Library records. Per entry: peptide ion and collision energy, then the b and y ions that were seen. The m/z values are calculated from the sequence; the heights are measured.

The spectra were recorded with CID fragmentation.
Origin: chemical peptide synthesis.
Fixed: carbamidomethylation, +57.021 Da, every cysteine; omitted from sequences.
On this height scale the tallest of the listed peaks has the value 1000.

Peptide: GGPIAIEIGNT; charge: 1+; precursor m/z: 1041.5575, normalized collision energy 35
```
396.224[70] b5
404.214[10] y4
509.308[160] b6
533.257[60] y5
638.351[410] b7
646.341[70] y6
717.378[50] y7
751.435[1000] b8
808.456[500] b9
830.462[20] y8
922.499[590] b10
927.515[70] y9
984.536[10] y10
```

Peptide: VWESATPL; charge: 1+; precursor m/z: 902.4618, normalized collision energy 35
```
286.155[10] b2
330.202[20] y3
415.198[30] b3
488.271[30] y5
502.230[10] b4
573.267[90] b5
617.314[30] y6
674.314[1000] b6
771.367[20] b7
```

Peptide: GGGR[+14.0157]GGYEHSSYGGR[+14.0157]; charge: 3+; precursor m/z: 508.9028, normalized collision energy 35
```
303.178[100] y3
342.188[10] b4
374.672[10] b8++
389.186[190] y7++
443.202[1000] b9++
453.707[10] y8++
456.231[10] b6
466.241[180] y4
486.718[470] b10++
530.234[90] b11++
535.239[10] y9++
553.273[460] y5
592.260[40] y11++
611.765[40] b12++
619.295[70] b7
640.305[790] y6
668.787[20] b14++
677.318[10] y12++
748.337[290] b8
777.364[40] y7
885.396[20] b9
```

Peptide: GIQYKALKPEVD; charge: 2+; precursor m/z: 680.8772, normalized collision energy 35
```
233.113[30] y2
299.171[220] b3
350.697[10] y6++
362.156[10] y3
386.216[50] y7++
387.729[10] b7++
450.263[20] y8++
459.209[750] y4
462.235[180] b4
500.303[200] b9++
531.795[60] y9++
564.824[80] b10++
587.304[1000] y5
590.330[60] b5
595.824[250] y10++
614.358[290] b11++
652.366[90] y11++
661.367[260] b6
700.388[190] y6
771.425[560] y7
774.451[980] b7
899.520[290] y8
902.546[540] b8
999.599[20] b9
1062.583[250] y9
1128.641[50] b10
1190.642[20] y10
```

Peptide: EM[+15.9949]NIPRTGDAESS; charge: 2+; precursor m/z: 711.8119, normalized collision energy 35
```
277.085[30] b2
322.124[30] y3
391.128[20] b3
411.683[10] y8++
429.711[10] b7++
458.221[330] b8++
460.209[10] y9++
504.212[170] b4
515.735[20] b9++
516.751[40] y10++
551.253[50] b10++
565.210[130] y6
573.773[90] y11++
601.265[40] b5
615.775[130] b11++
647.291[90] y12++
659.291[160] b12++
666.258[80] y7
757.366[20] b6
822.359[20] y8
858.414[20] b7
919.412[1000] y9
1030.462[60] b9
1032.496[20] y10
1101.499[100] b10
1146.539[100] y11
1230.542[10] b11
1293.574[30] y12
```

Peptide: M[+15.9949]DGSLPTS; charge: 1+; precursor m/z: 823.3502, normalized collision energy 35
```
263.070[111] b2
304.150[256] y3
320.091[156] b3
407.123[56] b4
417.234[133] y4
504.266[11] y5
520.207[1000] b5
561.288[33] y6
617.260[44] b6
718.308[200] b7
```

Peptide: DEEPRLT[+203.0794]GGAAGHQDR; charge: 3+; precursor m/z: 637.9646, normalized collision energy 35
```
209.606[10] y3++
245.077[120] b2
278.135[50] y4++
290.146[20] y2
306.646[40] y5++
342.165[80] y6++
374.119[60] b3
377.683[30] y7++
406.194[30] y8++
418.204[90] y3
434.705[20] y9++
471.172[10] b4
522.746[40] b7++
551.257[60] b8++
555.263[130] y4
579.767[60] b9++
586.768[50] y10++
612.285[300] y5
615.286[210] b10++
627.273[160] b5
679.315[10] b12++
683.322[140] y6
721.361[20] y12++
740.357[80] b6
747.845[70] b13++
754.359[40] y7
769.887[420] y13++
811.381[60] y8
811.874[60] b14++
834.408[380] y14++
868.402[50] y9
869.387[1000] b15++
898.930[50] y15++
1158.527[10] b9
1229.564[10] b10
1300.602[10] b11
```

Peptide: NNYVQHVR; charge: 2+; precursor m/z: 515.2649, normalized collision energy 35
```
175.119[179] y1
229.093[410] b2
270.156[51] y4++
274.187[154] y2
378.675[77] b6++
392.156[872] b3
401.222[231] y6++
411.246[487] y3
428.209[103] b7++
458.243[641] y7++
491.225[308] b4
539.305[846] y4
619.283[128] b5
638.373[1000] y5
756.342[154] b6
801.437[692] y6
855.411[282] b7
```

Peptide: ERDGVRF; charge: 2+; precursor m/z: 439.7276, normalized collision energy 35
```
166.086[151] y1
229.603[19] b4++
286.151[94] b2
297.156[19] y5++
322.187[94] y2
357.188[792] b6++
375.206[1000] y6++
401.178[283] b3
421.256[604] y3
458.199[38] b4
478.277[340] y4
557.268[76] b5
593.304[151] y5
713.369[38] b6
```

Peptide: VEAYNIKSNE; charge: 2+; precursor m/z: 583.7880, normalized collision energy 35
```
229.118[480] b2
262.103[20] y2
300.155[290] b3
349.135[100] y3
434.214[20] y7++
463.219[130] b4
469.733[100] y8++
477.230[510] y4
510.261[140] b9++
534.254[50] y9++
577.262[20] b5
590.314[120] y5
690.346[230] b6
704.357[470] y6
818.441[50] b7
867.421[330] y7
905.473[50] b8
938.458[1000] y8
1019.516[80] b9
1067.500[40] y9
```

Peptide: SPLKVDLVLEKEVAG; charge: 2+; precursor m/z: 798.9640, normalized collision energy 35
```
298.176[20] b3
426.271[40] b4
503.282[60] y5
525.340[70] b5
611.874[30] b11++
632.325[70] y6
640.366[110] b6
650.380[50] y12++
676.395[300] b12++
706.922[40] y13++
725.929[1000] b13++
745.409[100] y7
753.451[90] b7
755.448[10] y14++
761.448[460] b14++
844.477[50] y8
852.519[280] b8
957.562[70] y9
965.603[170] b9
1072.589[80] y10
1094.646[200] b10
1171.657[70] y11
1222.741[40] b11
1299.752[20] y12
1351.783[20] b12
```